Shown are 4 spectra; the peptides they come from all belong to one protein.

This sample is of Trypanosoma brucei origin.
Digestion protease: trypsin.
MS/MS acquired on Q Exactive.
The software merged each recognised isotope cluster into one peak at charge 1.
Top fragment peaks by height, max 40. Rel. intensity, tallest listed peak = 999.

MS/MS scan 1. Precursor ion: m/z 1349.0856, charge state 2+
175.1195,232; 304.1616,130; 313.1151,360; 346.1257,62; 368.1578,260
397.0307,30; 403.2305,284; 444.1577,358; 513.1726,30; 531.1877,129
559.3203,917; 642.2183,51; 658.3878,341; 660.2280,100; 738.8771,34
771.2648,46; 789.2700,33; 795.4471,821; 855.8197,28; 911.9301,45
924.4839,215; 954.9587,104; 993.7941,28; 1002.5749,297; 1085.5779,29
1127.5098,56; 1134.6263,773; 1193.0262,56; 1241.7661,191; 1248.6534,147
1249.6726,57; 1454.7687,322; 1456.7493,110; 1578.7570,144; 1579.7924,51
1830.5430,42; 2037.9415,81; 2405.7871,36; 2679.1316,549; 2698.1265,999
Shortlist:
- [-17.0265]-QSNMSEESGGEGGDTNPLEHVGVVER, probability 99%
Assignments: 175.1195 y1+, 304.1616 y2+, 313.1151 b3+, 346.1257 internal SEE, 403.2305 y3+, 444.1577 b4+, 513.1726 b5-H2O+, 531.1877 b5+, 559.3203 y5+, 642.2183 b6-H2O+, 658.3878 y6+, 660.2280 b6+, 771.2648 b7-H2O+, 789.2700 b7+, 795.4471 y7+, 924.4839 y8+, 954.9587 y19++, 1127.5098 y22++, 1134.6263 y10+, 1193.0262 y23++, 1248.6534 y11+, 2037.9415 y20+

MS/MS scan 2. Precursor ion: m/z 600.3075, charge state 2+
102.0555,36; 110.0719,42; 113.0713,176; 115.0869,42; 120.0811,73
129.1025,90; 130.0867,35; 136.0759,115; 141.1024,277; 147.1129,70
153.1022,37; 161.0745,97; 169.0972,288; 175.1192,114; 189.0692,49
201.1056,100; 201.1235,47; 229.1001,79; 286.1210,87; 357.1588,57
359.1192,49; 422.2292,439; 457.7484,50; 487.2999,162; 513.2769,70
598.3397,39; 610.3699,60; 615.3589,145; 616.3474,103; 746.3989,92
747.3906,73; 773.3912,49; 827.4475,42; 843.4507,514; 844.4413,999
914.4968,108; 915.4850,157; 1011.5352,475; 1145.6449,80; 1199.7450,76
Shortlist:
- GMPAPMQGAALR, probability 99%
Assignments: 141.1024 internal PA-CO, 161.0745 a2+, 169.0972 internal PA, 175.1192 y1+, 189.0692 b2+, 201.1056 internal MP-CO, 229.1001 internal MP, 286.1210 b3+, 357.1588 b4+, 422.2292 y8++, 457.7484 y9++, 487.2999 y5+, 615.3589 y6+, 746.3989 y7+, 843.4507 y8+, 914.4968 y9+, 1011.5352 y10+

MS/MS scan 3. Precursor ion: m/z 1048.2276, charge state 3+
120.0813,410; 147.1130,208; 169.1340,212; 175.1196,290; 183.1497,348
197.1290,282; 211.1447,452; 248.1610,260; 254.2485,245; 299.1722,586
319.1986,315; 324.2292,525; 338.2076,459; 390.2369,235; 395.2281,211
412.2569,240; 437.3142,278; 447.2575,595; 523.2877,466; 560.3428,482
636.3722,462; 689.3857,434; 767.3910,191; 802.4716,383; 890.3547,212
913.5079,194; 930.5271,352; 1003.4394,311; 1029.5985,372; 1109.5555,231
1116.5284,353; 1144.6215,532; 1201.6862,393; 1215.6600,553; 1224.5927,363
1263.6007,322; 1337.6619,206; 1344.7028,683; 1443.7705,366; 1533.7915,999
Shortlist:
- SMDEENALLLFPLLLVEADVQLELGAATK, probability 99%
Assignments: 120.0813 imm(F), 147.1130 y1+, 183.1497 internal PL-CO, 211.1447 internal PL, 248.1610 y2+, 299.1722 internal NAL, 319.1986 y3+, 324.2292 internal PLL, 390.2369 y4+, 412.2569 internal NALL, 437.3142 internal PLLL, 447.2575 y5+, 560.3428 y6+, 689.3857 y7+, 802.4716 y8+, 890.3547 b8+, 913.5079 y9-NH3+, 930.5271 y9+, 1003.4394 b9+, 1029.5985 y10+, 1116.5284 b10+, 1144.6215 y11+, 1215.6600 y12+, 1263.6007 b11+, 1344.7028 y13+, 1443.7705 y14+

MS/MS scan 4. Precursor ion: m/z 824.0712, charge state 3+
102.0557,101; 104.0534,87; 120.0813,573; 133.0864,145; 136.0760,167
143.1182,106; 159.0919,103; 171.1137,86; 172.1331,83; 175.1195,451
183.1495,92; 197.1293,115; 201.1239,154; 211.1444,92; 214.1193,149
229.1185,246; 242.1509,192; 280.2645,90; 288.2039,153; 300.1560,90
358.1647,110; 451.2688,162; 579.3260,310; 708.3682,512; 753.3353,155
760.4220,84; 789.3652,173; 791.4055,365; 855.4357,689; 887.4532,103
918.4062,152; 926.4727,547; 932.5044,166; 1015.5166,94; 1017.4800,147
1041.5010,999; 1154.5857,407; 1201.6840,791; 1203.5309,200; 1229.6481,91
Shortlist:
- AGLMGMEVEVEGILDAFEQYLR, probability 99%
Assignments: 102.0557 imm(E), 104.0534 imm(M), 120.0813 imm(F), 136.0760 imm(Y), 143.1182 internal GL-CO, 171.1137 internal GL, 175.1195 y1+, 201.1239 internal EV-CO, 229.1185 internal EV, 242.1509 b3+, 288.2039 y2+, 300.1560 internal EGI, 451.2688 y3+, 579.3260 y4+, 708.3682 y5+, 789.3652 b8+, 855.4357 y6+, 918.4062 b9+, 926.4727 y7+, 1017.4800 b10+, 1041.5010 y8+, 1154.5857 y9+, 1203.5309 b12+

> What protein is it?
Sodium stibogluconate resistance protein (Tb07.27E10.660, Q57ZF5).

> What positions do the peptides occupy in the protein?
QSNMSEESGGEGGDTNPLEHVGVVER (168-193), AGLMGMEVEVEGILDAFEQYLR (197-218), GMPAPMQGAALR (351-362), SMDEENALLLFPLLLVEADVQLELGAATK (421-449).

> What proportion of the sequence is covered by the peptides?
They cover 18% of the protein, 89 of its 498 residues.